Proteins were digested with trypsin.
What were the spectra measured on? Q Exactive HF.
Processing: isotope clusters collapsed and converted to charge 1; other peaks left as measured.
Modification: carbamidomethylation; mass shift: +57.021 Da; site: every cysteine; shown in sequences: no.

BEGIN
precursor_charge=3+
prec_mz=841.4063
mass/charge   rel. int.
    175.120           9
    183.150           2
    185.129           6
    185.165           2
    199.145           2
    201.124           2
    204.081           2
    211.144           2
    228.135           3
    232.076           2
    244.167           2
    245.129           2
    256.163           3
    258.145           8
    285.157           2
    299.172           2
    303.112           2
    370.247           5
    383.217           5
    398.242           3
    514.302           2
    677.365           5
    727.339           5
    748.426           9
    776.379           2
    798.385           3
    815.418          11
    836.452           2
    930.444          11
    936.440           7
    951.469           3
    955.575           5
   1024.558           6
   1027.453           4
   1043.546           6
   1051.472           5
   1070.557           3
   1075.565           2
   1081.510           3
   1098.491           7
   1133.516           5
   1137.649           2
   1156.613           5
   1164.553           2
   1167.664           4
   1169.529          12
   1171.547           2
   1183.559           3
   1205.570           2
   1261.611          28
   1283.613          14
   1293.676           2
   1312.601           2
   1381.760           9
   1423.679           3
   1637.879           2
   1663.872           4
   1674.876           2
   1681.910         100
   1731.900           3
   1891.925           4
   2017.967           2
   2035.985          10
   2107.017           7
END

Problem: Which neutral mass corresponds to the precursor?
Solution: Computed: 2521.197 Da. Method: (m/z − 1.00728) × 3.

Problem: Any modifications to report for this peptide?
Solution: Yes, it is modified: deamidation on N17.

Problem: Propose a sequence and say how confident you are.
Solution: {"LAACAGSCGPGNLHLIN(+0.98)GLFDAHR": "99%"}

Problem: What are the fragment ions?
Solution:
y1	175.12
b2	185.13
b3	256.16
int. GNL	285.16
int. AAC	303.11
y3	383.22
y7-NH3	798.39
y7	815.42
y8	930.44
y10	1156.61
p++	1261.61
y11	1293.68
y15	1674.88
y16	1731.90
y17	1891.93
y19-H2O	2017.97
y19	2035.99
y20	2107.02

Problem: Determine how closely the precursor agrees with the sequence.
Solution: That is an error of +0.6 ppm, since the calculated m/z is 841.4058.

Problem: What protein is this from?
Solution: Pyruvate dehydrogenase (Ubiquinone) (poxB, A0ABY3YVT6), residues 68 to 91.

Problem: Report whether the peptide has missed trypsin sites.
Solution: Count: 0.